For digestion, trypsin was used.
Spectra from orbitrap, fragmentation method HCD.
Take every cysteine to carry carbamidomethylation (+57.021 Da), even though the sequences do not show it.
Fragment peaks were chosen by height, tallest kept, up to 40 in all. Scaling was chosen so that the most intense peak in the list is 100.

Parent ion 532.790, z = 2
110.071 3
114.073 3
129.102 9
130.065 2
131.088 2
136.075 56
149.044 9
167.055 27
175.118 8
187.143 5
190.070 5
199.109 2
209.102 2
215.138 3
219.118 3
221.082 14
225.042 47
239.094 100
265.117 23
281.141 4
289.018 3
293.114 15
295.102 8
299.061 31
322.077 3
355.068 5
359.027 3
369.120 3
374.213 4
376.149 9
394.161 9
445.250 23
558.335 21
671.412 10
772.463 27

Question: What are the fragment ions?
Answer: y1 +R 175.118; y4 +AGA 374.213; y5 +A 445.250; y6 +L 558.335; y7 +L 671.412; y8 +T 772.463; b2 +YE 293.114; b3 +T 394.161; b3-H2O 376.149; a2 265.117; int. TL-CO 187.143; int. TL 215.138; imm. Y 136.075

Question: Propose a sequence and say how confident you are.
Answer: YETLLAAGAR
Match confidence: almost certain
Alternative assignments: n/a

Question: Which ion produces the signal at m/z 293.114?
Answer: It is b2 at m/z 293.114: the first 2 residues (YE), charge 1+.

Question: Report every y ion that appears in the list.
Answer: y1, y4, y5, y6, y7 and y8.

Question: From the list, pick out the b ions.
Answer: b2 and b3.